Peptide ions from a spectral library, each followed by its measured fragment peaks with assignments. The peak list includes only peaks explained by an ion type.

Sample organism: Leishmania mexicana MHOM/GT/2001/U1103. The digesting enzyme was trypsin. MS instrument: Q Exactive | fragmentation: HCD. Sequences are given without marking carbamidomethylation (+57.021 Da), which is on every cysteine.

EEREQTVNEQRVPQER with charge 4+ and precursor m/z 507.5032
216.098,90 [int NE-CO]
226.082,53 [int NE-H2O]
226.119,135 [int PQ]
231.097,34 [a2]
241.081,121 [b2-H2O]
244.093,91 [int NE]
285.167,31 [int QR]
286.150,29 [y2-H2O]
287.132,64 [y2-NH3]
304.161,85 [y2]
355.163,101 [int PQE]
372.149,25 [int NEQ]
378.171,30 [b6-H2O 2+]
397.183,333 [b3-H2O]
414.210,65 [y3-H2O]
415.193,150 [b3]
432.221,87 [y3]
447.748,23 [y7-H2O 2+]
456.754,235 [y7 2+]
512.245,179 [y4-NH3]
515.258,30 [int REQT]
521.277,164 [y8 2+]
526.224,434 [b4-H2O]
528.252,174 [int NEQR]
529.273,1000 [y4]
543.252,576 [int EREQ]
569.782,112 [y9-NH3 2+]
578.297,816 [y9 2+]
619.323,31 [y10-NH3 2+]
627.831,176 [y10 2+]
628.340,469 [y5]
644.303,131 [a5]
654.284,421 [b5-H2O]
672.294,201 [b5]
678.355,87 [y11 2+]
745.348,202 [a6]
755.332,548 [b6-H2O]
767.415,128 [y6-NH3]
773.344,316 [b6]
854.408,24 [b7-H2O]
895.471,124 [y7-NH3]
1024.525,30 [y8-NH3]
ID confidence: 99%

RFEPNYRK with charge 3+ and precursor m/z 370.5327
208.107,13 [b3-H2O 2+]
212.104,65 [int PN]
276.182,521 [a2]
285.201,15 [y2-H2O]
286.187,82 [y2-NH3]
287.149,118 [b2-NH3]
303.214,72 [y2]
304.177,1000 [b2]
320.173,60 [int YR]
330.678,22 [y5-NH3 2+]
375.166,23 [int PNY]
405.224,740 [a3]
415.209,296 [b3-H2O]
416.197,77 [b3-NH3]
433.219,885 [b3]
449.254,101 [y3-NH3]
466.277,386 [y3]
530.268,26 [b4]
563.294,491 [y4-NH3]
580.320,345 [y4]
644.317,64 [b5]
660.344,96 [y5-NH3]
677.374,132 [y5]
ID confidence: 99%